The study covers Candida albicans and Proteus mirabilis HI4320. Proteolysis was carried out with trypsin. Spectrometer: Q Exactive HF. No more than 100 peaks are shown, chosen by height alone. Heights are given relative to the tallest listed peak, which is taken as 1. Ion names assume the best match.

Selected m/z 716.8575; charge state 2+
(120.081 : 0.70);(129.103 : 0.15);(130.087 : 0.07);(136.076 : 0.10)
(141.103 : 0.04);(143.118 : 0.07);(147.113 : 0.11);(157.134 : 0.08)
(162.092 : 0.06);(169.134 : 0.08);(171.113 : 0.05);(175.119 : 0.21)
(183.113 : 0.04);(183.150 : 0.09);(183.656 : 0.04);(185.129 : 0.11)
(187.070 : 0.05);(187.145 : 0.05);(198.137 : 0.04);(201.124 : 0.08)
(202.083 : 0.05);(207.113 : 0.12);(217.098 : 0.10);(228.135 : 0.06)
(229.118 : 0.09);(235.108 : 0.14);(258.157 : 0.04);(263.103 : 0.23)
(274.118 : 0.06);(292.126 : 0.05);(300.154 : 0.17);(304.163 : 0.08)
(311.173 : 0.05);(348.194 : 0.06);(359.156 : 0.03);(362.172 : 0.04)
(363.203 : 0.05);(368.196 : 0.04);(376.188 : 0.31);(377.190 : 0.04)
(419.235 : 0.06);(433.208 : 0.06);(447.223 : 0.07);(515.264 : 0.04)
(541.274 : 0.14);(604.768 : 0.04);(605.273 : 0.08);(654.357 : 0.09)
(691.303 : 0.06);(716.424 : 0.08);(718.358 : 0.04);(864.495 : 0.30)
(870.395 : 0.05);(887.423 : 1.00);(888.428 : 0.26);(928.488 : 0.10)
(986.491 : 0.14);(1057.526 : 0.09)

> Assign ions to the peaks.
120.081 -> F immonium, 143.118 -> AV-CO internal, 157.134 -> LA-CO internal, 171.113 -> AV internal, 175.119 -> y(1), 185.129 -> LA internal, 187.070 -> GE internal, 201.124 -> DL-CO internal, 202.083 -> NS internal, 229.118 -> DL internal, 235.108 -> a(2), 263.103 -> b(2), 300.154 -> DLA internal, 304.163 -> y(2), 311.173 -> PVN internal, 348.194 -> a(3), 376.188 -> b(3), 377.190 -> b(3) isotope, 433.208 -> y(3), 447.223 -> b(4), 691.303 -> y(6), 870.395 -> y(8)-NH3, 887.423 -> y(8), 888.428 -> y(8) isotope, 986.491 -> y(9), 1057.526 -> y(10)

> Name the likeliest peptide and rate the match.
FDLAVPVNSGEER
Probability: 99%

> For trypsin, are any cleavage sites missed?
Count: 0.

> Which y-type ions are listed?
y1, y2, y3, y6, y8, y9 and y10.

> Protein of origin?
Translocation and assembly module subunit TamA (PMI3390, B4F291, Proteus mirabilis), residues 556 to 568.

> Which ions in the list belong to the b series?
b2, b3 and b4.